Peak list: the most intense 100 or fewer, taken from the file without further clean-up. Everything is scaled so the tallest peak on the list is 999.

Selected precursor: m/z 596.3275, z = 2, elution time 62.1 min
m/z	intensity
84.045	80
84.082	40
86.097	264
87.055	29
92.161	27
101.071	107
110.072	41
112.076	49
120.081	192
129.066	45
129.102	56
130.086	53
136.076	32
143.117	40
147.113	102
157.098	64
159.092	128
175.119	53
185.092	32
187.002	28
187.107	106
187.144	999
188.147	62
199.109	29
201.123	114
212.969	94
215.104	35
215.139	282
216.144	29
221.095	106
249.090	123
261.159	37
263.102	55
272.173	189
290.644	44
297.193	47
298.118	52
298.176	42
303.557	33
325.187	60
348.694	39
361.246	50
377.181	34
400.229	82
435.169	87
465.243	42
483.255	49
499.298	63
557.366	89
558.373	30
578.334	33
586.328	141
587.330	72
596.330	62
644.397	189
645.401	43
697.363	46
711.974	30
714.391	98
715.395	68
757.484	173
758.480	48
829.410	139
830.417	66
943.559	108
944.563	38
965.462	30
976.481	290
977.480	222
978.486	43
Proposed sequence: M[Oxidation]TWISPVTLK [near certain]
Modified residues: oxidation on M1; Calculated mass: 1190.6369 Da; Mass error: +2.9 ppm; Explained intensity: 27%; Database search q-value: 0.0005; Observed mass: 1190.640 Da; Order not fixed by the main ion series: M1-T2, P6-V7, T8-L9
Peak assignments: Imm-K-NH3 (84.082), Imm-L/I (86.097), y1-H2O (129.102), y1-NH3 (130.086), y1 (147.113), Imm-W (159.092), b2-CH4SO (185.092), a2 (221.095), b2 (249.090), internal-ISP (298.176), y3 (361.246), b3 (435.169), y5 (557.366), y5 iso1 (558.373), y6 (644.397), y6 iso1 (645.401), y7 (757.484), y8 (943.559), y8 iso1 (944.563)

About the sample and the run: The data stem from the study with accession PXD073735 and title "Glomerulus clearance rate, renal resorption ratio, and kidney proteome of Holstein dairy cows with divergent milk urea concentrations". The sample material stems from Bos taurus. Recorded for this sample: strain: German Holstein; material: kidney cortex and medulla; medium: total mixed ration, 15% crude protein. Digested with trypsin. The spectra were recorded on Q Exactive HF.